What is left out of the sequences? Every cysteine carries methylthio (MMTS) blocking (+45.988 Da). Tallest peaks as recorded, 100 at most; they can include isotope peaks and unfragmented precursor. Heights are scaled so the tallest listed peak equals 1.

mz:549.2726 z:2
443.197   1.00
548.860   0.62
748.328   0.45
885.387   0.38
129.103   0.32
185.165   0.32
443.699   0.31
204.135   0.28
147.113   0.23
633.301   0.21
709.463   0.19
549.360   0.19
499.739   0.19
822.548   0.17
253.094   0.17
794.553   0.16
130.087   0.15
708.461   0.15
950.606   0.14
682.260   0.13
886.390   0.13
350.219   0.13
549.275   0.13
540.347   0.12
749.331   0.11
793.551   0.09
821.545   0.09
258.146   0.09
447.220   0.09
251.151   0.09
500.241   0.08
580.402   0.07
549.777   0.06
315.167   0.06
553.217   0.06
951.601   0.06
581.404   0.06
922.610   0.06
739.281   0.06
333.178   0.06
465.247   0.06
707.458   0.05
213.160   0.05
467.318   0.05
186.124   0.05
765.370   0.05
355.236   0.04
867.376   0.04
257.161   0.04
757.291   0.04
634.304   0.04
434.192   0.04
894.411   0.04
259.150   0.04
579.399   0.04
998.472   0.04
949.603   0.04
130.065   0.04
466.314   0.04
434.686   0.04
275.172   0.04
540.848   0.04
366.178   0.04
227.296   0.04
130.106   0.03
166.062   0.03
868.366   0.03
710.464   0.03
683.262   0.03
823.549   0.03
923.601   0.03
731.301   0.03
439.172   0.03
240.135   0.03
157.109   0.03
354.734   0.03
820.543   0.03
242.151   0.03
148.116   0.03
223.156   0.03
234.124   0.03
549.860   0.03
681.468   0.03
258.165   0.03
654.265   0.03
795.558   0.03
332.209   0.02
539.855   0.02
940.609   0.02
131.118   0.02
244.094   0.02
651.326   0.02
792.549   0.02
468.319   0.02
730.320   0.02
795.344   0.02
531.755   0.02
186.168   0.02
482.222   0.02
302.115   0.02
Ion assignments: y1-H2O (129.10), y1-NH3 (130.09), y1-H2O 13C (130.11), y1 (147.11), y1 13C (148.12), a2 (185.17), y2-H2O (186.12), a2 13C (186.17), y2 (204.14), b2 (213.16), internal-LH-CO (223.16), internal-NE (244.09), internal-LH (251.15), internal-HD (253.09), internal-DW (302.12), y3-H2O (315.17), b3-H2O (332.21), y3 (333.18), b3 (350.22), internal-LHD (366.18), y7-H2O++ (434.19), y7-NH3++ (434.69), internal-HDW (439.17), y7++ (443.20), y7++ 13C (443.70), y4 (447.22), b4 (465.25), y8++ (499.74), y8++ 13C (500.24), precursor++ (549.28), precursor++ 13C (549.78), internal-HDWN (553.22), y5 (633.30), y5 13C (634.30), b5 (651.33), y6-H2O (730.32), y6-NH3 (731.30), y6 (748.33), y6 13C (749.33), b6 (765.37), y7-H2O (867.38), y7-NH3 (868.37), y7 (885.39), y7 13C (886.39), b7 (894.41), y8 (998.47)
Peptide call: VLHDWNEGK
ID confidence: 99%
Next best: -
Mods: none | Chemical formula: C49H72N14O15 | Theoretical neutral mass: 1096.5302 Da | Matched intensity: 61% | Backbone bonds with an ion: 8 of 8 | Observed mass: 1096.531 Da | Residues the ladder does not order: none

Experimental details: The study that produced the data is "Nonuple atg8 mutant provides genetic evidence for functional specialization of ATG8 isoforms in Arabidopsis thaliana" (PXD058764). The sample was taken from Arabidopsis thaliana. Recorded for this sample: strain: Col-0; material: seedlings, 7-day-old; extract: streptavidin pull-down of biotinylated proteins, on-bead trypsin digest. Protein digestion was performed with trypsin. The mass spectrometer used was Orbitrap Exploris 480, with HCD as the fragmentation method.